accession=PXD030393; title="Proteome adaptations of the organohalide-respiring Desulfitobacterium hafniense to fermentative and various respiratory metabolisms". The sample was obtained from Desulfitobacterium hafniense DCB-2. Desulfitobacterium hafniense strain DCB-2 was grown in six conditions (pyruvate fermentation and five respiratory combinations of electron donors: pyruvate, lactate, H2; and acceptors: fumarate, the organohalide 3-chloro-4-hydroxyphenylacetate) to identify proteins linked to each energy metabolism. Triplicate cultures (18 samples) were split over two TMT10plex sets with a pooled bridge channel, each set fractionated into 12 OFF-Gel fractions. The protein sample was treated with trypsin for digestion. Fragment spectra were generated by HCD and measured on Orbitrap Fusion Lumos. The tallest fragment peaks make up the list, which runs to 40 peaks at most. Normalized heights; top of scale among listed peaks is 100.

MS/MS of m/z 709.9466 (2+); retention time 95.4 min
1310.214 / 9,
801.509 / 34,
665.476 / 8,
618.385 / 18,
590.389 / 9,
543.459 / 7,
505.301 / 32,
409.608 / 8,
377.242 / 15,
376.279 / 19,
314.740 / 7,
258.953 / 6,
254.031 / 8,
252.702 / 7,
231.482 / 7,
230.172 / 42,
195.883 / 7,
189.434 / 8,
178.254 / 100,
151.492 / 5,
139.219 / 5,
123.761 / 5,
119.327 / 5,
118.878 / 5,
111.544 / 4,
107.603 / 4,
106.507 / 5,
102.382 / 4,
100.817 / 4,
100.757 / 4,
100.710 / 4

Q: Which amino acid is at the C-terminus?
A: K = lysine.

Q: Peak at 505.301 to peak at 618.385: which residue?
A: The gap equals 113.084 and corresponds to leucine or isoleucine (L/I), which has a residue mass of 113.084.

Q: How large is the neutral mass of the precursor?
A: A neutral mass of 1417.879 Da follows from (m/z − 1.00728) × 2.

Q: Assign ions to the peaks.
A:
230.172 tag ion
376.279 y1
377.242 b1
505.301 b2
590.389 a3
618.385 b3
801.509 y6

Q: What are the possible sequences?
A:
1. [+229.1629]-FQLPGGTLK[+229.1629] | 95%

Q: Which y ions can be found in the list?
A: y1 and y6.

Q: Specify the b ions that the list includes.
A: b1, b2 and b3.